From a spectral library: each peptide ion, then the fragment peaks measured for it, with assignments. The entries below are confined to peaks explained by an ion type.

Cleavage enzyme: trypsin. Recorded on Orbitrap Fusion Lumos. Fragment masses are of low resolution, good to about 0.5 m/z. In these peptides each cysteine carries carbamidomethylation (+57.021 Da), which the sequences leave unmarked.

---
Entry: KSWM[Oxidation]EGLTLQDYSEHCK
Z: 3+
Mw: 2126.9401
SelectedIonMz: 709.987
mz: [101.04, 110.07, 129.17, 136.04, 147.18, 159.14, 216.15, 307.14, 368.42, 402.17, 412.17, 444.18, 466.31, 475.28, 533.82, 549.27, 573.36, 660.24, 735.23, 823.33, 848.39, 921.29, 938.31, 949.58, 1066.48, 1179.43]
intensity: [19, 25, 50, 27, 12, 9, 12, 48, 14, 13, 12, 65, 31, 20, 13, 17, 30, 60, 48, 100, 59, 10, 55, 34, 4, 5]
label: ["a1", "H immonium", "y1-H2O", "Y immonium", "y1", "W immonium", "b2", "y2", "b6²⁺", "b3", "y6²⁺", "y3", "b8-H2O²⁺", "b8²⁺", "y8²⁺", "b4", "y4", "y5", "b6 or b12²⁺", "y6", "b7", "y7-NH3", "y7", "b8", "y8", "y9"]
Est. probability: 0.99

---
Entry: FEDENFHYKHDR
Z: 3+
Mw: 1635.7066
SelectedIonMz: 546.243
mz: [110.12, 120.10, 175.13, 249.09, 277.17, 290.22, 427.27, 501.93, 538.30, 555.29, 558.79, 614.53, 623.23, 680.90, 718.31, 719.37, 736.39, 745.28, 855.39, 856.24]
intensity: [8, 100, 19, 31, 6, 2, 13, 8, 3, 15, 11, 10, 13, 34, 25, 4, 16, 18, 18, 1]
label: ["H immonium", "F immonium", "y1", "a2", "b2", "y2", "y3", "y7²⁺", "y4-NH3", "y4", "y8²⁺", "y9-H2O²⁺", "y9²⁺", "y10²⁺", "y5", "y5 13C", "y11-H2O²⁺", "y11²⁺", "y6", "y6 13C"]
Est. probability: 0.99

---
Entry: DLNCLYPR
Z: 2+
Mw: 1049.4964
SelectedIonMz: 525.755
mz: [136.13, 158.17, 175.08, 201.16, 229.12, 255.16, 272.17, 315.23, 435.30, 503.12, 548.34, 708.32, 805.33, 822.36]
intensity: [4, 2, 11, 100, 10, 10, 32, 4, 35, 3, 24, 29, 14, 54]
label: ["Y immonium", "y1-NH3", "y1", "a2", "b2", "y2-NH3", "y2", "a3", "y3", "b4", "y4", "y5", "y6-NH3", "y6"]
Est. probability: 0.99